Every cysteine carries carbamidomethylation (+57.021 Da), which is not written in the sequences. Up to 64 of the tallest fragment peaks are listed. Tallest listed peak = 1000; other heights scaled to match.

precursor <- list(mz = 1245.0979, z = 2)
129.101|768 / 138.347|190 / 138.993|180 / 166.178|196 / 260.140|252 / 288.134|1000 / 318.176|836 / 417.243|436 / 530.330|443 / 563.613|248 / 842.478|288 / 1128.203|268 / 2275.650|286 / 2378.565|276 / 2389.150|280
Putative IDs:
1. TWFSTVNQHANDDAQLMLVGNK (prob. 60%)
2. something unlisted (prob. 40%)
Observed mass: 2488.181 Da
Ions assigned: 318.176 (y3), 417.243 (y4), 530.330 (y5), 288.134 (b2), 129.101 (y1-H2O), 260.140 (a2)

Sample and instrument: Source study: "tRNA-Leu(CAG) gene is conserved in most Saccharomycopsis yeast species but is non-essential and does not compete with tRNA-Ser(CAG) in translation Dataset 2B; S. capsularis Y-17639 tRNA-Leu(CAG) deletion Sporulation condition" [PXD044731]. The sample material stems from Saccharomycopsis capsularis. Sample conditions: strain: NRRL Y-17639; genotype: tRNA-Leu(CAG) deletion; material: cells; treatment: sporulation condition; medium: YM agar; time: 24 days at 25 °C. Digestion: trypsin. Acquired on Q Exactive. Where isotope peaks gave a fragment's charge, it was converted to its singly charged m/z.